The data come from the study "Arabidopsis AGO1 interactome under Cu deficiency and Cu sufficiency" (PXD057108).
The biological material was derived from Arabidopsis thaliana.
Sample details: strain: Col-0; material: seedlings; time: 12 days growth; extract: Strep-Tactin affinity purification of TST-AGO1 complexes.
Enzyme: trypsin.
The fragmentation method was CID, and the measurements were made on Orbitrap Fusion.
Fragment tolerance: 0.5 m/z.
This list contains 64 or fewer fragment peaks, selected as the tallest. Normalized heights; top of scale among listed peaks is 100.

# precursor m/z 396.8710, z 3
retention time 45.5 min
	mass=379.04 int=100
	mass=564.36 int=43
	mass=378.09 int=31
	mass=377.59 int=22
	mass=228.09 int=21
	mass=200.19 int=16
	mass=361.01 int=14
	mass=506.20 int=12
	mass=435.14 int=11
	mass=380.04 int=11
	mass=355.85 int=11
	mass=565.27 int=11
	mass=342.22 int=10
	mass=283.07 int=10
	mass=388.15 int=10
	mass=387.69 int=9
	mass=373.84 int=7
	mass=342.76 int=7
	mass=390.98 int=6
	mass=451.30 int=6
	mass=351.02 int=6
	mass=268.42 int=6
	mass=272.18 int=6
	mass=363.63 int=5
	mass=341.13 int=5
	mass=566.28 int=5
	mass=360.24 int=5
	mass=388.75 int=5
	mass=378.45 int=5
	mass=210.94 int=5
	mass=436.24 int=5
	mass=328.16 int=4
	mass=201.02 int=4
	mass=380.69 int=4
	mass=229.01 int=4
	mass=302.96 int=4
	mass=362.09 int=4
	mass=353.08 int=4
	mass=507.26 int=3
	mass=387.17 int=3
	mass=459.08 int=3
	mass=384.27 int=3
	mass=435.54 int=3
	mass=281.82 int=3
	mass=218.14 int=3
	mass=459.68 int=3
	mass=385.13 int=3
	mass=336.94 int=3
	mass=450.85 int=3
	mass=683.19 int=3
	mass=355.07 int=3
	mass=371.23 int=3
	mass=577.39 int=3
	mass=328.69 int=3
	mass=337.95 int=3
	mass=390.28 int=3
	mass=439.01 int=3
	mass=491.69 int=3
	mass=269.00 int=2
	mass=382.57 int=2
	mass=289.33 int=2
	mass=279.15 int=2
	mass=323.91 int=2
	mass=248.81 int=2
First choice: GHPFPFAYPR
Estimated confidence: fairly high, 90%
Modified residues: none
Calculated mass: 1187.5876 Da
Backbone bonds with an ion: 3 of 9
Order taken from the database: G1-F6, P9-R10
Peak annotations: b7^2 at 377.59 | y4 at 506.20 | y3 at 435.14 | b6^2 at 342.22 | y2 at 272.18 | y4 13C at 507.26 | b6 at 683.19